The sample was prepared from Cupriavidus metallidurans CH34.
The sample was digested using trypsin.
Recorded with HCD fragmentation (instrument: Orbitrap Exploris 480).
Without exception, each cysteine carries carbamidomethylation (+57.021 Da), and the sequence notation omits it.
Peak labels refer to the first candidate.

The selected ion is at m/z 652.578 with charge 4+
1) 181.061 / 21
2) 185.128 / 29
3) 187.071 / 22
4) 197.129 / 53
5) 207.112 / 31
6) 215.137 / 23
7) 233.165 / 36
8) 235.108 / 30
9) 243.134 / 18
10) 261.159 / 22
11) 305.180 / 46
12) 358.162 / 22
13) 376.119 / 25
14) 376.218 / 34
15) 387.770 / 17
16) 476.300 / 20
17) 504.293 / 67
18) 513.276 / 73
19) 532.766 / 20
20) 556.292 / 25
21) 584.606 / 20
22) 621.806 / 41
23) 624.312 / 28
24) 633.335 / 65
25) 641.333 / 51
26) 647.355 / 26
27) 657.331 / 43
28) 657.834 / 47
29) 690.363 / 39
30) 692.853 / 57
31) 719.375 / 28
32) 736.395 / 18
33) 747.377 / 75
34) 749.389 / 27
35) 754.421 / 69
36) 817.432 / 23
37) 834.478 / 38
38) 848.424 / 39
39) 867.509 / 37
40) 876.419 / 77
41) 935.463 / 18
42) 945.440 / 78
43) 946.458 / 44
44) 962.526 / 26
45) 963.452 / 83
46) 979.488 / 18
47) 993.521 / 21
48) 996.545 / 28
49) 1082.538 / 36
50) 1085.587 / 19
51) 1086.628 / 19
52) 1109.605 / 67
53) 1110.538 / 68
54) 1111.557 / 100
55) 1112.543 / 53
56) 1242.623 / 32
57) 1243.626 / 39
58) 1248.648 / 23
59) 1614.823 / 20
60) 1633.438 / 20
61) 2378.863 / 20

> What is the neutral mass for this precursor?
In daltons, 2606.283, from (m/z − 1.00728) × 4.

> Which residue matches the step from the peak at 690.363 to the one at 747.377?
The spacing of 57.014 matches glycine (G), whose residue mass is 57.021.

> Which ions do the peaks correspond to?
{"305.180": "y_3 +GTK", "376.218": "y_4 +A", "513.276": "y_5 +H", "641.333": "y_6 +Q", "754.421": "y_7 +I", "867.509": "y_8 +L", "996.545": "y_9 +E", "1111.557": "y_10 +D", "556.292": "y_10(2+)", "1242.623": "y_11 +M", "621.806": "y_11(2+)", "657.331": "y_12(2+) +A", "692.853": "y_13(2+) +A", "749.389": "y_14(2+) +I", "504.293": "b_4", "633.335": "b_5 +E", "690.363": "b_6 +G", "747.377": "b_7 +G", "876.419": "b_8 +E", "963.452": "b_9 +S", "1110.538": "b_10 +F", "624.312": "y_6-NH3", "979.488": "y_19-NH3(2+)", "945.440": "b_9-H2O", "476.300": "a_4", "848.424": "a_8", "935.463": "a_9", "185.128": "int. IA", "187.071": "int. EG", "207.112": "int. FS-CO", "215.137": "int. LE-CO", "233.165": "int. FI-CO", "235.108": "int. FS", "243.134": "int. LE", "261.159": "int. FI", "358.162": "int. DEL", "376.119": "int. MDE", "657.834": "y_12(2+)+i", "1243.626": "y_11+i"}

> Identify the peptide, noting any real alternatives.
RFSLEGGESFIAAMDELIQHAGTK - firm

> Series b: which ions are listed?
b4, b5, b6, b7, b8, b9 and b10.

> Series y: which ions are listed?
y3, y4, y5, y6, y7, y8, y9, y10, y11, y12, y13 and y14.